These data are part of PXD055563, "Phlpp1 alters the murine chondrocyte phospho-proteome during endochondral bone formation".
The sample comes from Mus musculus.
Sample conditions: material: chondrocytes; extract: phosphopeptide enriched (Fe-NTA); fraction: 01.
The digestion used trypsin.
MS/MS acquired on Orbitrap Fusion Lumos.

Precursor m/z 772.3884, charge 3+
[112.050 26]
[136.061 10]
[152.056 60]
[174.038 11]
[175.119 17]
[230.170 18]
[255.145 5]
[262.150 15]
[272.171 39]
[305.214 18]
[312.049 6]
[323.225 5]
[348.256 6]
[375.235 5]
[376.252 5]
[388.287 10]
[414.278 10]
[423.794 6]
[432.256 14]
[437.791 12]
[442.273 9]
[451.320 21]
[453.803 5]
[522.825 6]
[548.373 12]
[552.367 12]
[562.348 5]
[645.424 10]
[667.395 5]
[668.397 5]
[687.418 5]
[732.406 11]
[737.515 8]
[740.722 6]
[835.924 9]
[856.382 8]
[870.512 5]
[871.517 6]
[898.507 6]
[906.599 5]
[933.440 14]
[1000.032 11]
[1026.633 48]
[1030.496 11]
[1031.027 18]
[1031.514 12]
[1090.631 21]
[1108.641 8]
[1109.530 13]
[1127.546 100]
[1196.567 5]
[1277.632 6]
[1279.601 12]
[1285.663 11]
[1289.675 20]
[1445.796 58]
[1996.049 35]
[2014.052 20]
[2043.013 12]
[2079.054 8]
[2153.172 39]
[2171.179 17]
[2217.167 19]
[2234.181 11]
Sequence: (tmtpro)-HK(tmtpro)M(ox)S(ph)PPPSSFNEPR
Certainty: 99%
Other candidates: none
Mods: a TMTpro tag on the N-terminus, a TMTpro tag on K2, oxidation on M3 and phosphorylation on S4
Chemical formula: C86[13C]14H158N23[15N]4O31PS
Theoretical neutral mass: 2314.1426 Da
Mass error: +0.3 ppm
Explained intensity: 29%
Bond coverage: 7 of 13
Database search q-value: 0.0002
Precursor neutral mass: 2314.143 Da
Residues the ladder does not order: M3-S4, P7-E12
Identified fragments:
[112.050 26] ?
[136.061 10] ?
[152.056 60] ?
[174.038 11] ?
[175.119 17] y1
[230.170 18] ?
[255.145 5] y2-NH3
[262.150 15] ?
[272.171 39] y2
[305.214 18] whole tag
[312.049 6] ?
[323.225 5] ?
[348.256 6] ?
[375.235 5] ?
[376.252 5] ?
[388.287 10] ?
[414.278 10] a1
[423.794 6] ?
[432.256 14] ?
[437.791 12] b2(2+)
[442.273 9] b1
[451.320 21] ?
[453.803 5] ?
[522.825 6] ?
[548.373 12] ?
[552.367 12] ?
[562.348 5] ?
[645.424 10] ?
[667.395 5] ?
[668.397 5] ?
[687.418 5] ?
[732.406 11] ?
[737.515 8] ?
[740.722 6] ?
[835.924 9] ?
[856.382 8] ?
[870.512 5] ?
[871.517 6] ?
[898.507 6] ?
[906.599 5] ?
[933.440 14] y8
[1000.032 11] ?
[1026.633 48] ?
[1030.496 11] y9
[1031.027 18] ?
[1031.514 12] ?
[1090.631 21] b4-H3PO4
[1108.641 8] ?
[1109.530 13] y10-H2O
[1127.546 100] y10
[1196.567 5] y11-H3PO4
[1277.632 6] ?
[1279.601 12] ?
[1285.663 11] b5
[1289.675 20] ?
[1445.796 58] ?
[1996.049 35] ?
[2014.052 20] ?
[2043.013 12] ?
[2079.054 8] ?
[2153.172 39] ?
[2171.179 17] ?
[2217.167 19] ?
[2234.181 11] ?